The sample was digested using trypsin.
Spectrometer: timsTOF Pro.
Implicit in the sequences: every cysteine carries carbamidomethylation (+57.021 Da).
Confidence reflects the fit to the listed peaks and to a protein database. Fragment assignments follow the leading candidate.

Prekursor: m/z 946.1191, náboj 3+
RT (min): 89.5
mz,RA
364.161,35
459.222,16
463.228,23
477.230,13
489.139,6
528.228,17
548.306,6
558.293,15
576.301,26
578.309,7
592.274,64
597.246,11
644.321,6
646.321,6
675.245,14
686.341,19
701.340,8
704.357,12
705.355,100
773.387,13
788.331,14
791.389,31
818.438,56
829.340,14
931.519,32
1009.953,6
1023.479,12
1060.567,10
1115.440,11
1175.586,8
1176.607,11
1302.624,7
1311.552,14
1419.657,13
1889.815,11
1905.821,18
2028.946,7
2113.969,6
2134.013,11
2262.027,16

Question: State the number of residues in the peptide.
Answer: A total of 25 residues.

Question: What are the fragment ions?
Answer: 364.161 = y3 +CGK, 463.228 = y4 +V, 592.274 = y5 +E, 705.355 = y6 +I, 818.438 = y7 +L, 931.519 = y8 +L, 1060.567 = y9 +E, 1175.586 = y10 +D, 1419.657 = y12 +DE, 1023.479 = y18++, 477.230 = b4, 576.301 = b5 +V, 704.357 = b6 +Q, 791.389 = b7 +S, 1905.821 = b17, 701.340 = y12-H2O++, 2028.946 = y18-NH3, 459.222 = b4-H2O, 558.293 = b5-H2O, 686.341 = b6-H2O, 773.387 = b7-H2O, 2113.969 = b19-H2O, 548.306 = a5, 489.139 = DEDE internal, 528.228 = PDEVS internal

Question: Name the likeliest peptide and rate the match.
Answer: FEVTVQSPDEVSVDEDELLIEVCGK [99%]